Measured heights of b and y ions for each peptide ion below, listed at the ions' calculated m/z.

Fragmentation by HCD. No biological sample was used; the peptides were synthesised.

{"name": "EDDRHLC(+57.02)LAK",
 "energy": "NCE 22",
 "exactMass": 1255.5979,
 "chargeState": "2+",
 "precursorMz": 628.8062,
 "mz": [147.113,218.150,331.234,449.258,463.693,491.265,506.771,516.205,520.235,555.753,564.285,604.349,653.264,766.348,926.378,1039.463,1110.500],
 "h": [9,9,4,15,6,5,100,3,13,30,10,2,2,5,2,9,12],
 "label": ["y1","y2","y3","y7++","b7++","y4","y8++","b4","b8++","b9++","y9++","y5","b5","b6","b7","b8","b9"]}

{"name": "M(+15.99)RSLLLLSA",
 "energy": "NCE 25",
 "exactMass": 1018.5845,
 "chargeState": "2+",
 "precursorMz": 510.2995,
 "mz": [177.087,290.171,309.176,365.718,403.255,422.260,465.776,504.260,617.344,730.428,843.512,930.544],
 "h": [69,12,2,20,2,28,21,3,29,100,94,1],
 "label": ["y2","y3","b5++","b6++","y4","b7++","b8++","b4","b5","b6","b7","b8"]}

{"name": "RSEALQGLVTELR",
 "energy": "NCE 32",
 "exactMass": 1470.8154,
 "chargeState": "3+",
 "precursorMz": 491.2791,
 "mz": [175.119,259.650,279.156,288.203,309.184,343.185,371.696,373.183,417.246,444.220,518.293,557.304,617.362,685.363,730.446,742.384,787.467,855.468,915.526,954.537],
 "h": [15,2,8,41,4,12,24,12,18,79,100,67,89,14,10,70,50,18,5,1],
 "label": ["y1","y4++","b5++","y2","y5++","b6++","b7++","b3","y3","b4","y4","b5","y5","b6","y6","b7","y7","b8","y8","b9"]}

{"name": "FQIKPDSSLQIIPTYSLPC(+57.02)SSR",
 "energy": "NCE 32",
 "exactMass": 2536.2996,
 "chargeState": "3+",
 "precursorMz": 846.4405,
 "mz": [175.119,276.134,303.637,389.218,452.232,508.774,572.803,584.277,606.266,629.346,640.819,719.350,729.393,806.383,816.425,903.457,969.446,1016.541,1070.494,1144.600,1167.546,1257.684,1280.630,1370.768,1393.714],
 "h": [3,18,2,6,2,6,17,10,21,4,2,5,3,12,2,9,10,12,8,17,100,8,6,5,2],
 "label": ["y1","b2","y5++","b3","b8++","b9++","b10++","y10++","y5","b11++","y11++","y6","b6","y7","b7","b8","y8","b9","y9","b10","y10","b11","y11","b12","y12"]}

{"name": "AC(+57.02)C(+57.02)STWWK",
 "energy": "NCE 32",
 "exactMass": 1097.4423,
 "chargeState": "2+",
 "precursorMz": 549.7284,
 "mz": [147.113,232.075,333.192,392.106,434.195,514.210,519.271,620.319,707.351,867.382,1027.412],
 "h": [33,40,40,6,3,28,17,13,35,100,6],
 "label": ["y1","b2","y2","b3","y6++","y7++","y3","y4","y5","y6","y7"]}

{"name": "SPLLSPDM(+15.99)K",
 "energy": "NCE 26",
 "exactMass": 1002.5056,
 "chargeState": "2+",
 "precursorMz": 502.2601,
 "mz": [147.113,185.092,294.148,298.176,409.175,410.218,411.260,458.744,498.292,506.228,593.260,706.344,710.372,819.428,857.407,916.481],
 "h": [4,29,29,58,4,6,31,44,15,36,100,67,10,41,3,1],
 "label": ["y1","b2","y2","b3","y3","y7++","b4","y8++","b5","y4","y5","y6","b7","y7","b8","y8"]}

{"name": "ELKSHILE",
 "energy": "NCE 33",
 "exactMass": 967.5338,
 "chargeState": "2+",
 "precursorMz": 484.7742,
 "mz": [148.060,243.134,261.145,298.164,354.706,363.711,374.229,411.248,420.253,458.261,511.287,595.320,598.320,708.404,726.414],
 "h": [63,11,100,8,13,6,2,6,10,5,6,71,16,38,32],
 "label": ["y1","b2","y2","b5++","b6++","y6++","y3","b7++","y7++","b4","y4","b5","y5","b6","y6"]}

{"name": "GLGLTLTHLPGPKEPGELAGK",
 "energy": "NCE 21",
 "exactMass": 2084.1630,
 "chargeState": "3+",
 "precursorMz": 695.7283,
 "mz": [147.113,171.113,204.134,228.134,275.171,341.218,388.255,442.266,513.285,541.796,555.350,590.322,646.864,656.398,671.372,707.906,715.394,765.917,793.457,822.459,849.465,872.983,906.541,929.525,941.525,958.036,970.036,1179.637],
 "h": [5,8,7,22,3,17,5,14,4,3,9,23,12,5,11,14,25,51,3,49,7,100,11,7,5,32,9,8],
 "label": ["y1","b2","y2","b3","y3","b4","y4","b5","y10++","y11++","b6","y12++","y13++","b7","y7","b14++","y14++","y15++","b8","y16++","b17++","y17++","b9","y18++","b19++","y19++","b20++","y12"]}